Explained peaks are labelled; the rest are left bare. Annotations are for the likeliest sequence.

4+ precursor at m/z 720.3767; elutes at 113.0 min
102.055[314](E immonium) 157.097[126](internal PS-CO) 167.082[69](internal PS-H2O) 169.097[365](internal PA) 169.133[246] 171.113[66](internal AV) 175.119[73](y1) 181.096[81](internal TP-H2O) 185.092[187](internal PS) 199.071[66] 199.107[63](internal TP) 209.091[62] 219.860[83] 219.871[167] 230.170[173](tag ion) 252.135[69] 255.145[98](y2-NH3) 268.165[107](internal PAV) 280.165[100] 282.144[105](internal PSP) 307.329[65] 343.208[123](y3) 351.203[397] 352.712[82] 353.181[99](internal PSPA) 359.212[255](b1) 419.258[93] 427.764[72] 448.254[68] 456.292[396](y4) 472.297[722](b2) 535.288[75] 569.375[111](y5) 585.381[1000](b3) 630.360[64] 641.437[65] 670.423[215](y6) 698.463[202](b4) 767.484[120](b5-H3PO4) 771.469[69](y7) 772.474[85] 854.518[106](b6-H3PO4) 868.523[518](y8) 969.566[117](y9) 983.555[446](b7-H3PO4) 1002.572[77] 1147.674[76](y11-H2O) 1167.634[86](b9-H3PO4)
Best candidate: [+229.1629]-ELILS[+79.9663]SEPSPAVT[+79.9663]PVTPTTLIAPR
Probability correct: 30%
Alternative assignments: [+229.1629]-ELILS[+79.9663]SEPS[+79.9663]PAVTPVTPTTLIAPR, probability 20%; [+229.1629]-ELILSS[+79.9663]EPSPAVT[+79.9663]PVTPTTLIAPR, probability 20%; [+229.1629]-ELILSS[+79.9663]EPS[+79.9663]PAVTPVTPTTLIAPR, probability 10%; something else, probability 20%
These differ only in where the modification sits.
Neutral mass: 2877.478 Da

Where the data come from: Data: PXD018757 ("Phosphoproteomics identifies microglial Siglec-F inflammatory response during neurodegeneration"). The biological source of the sample is Mus musculus. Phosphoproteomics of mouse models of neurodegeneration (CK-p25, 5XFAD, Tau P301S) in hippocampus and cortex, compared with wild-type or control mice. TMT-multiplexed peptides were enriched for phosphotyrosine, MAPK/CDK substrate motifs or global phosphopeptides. Conditions of this sample: method: TMT labelled, phosphopeptide enrichment, LC-MS/MS. Digestion: trypsin. Fragmentation used: HCD.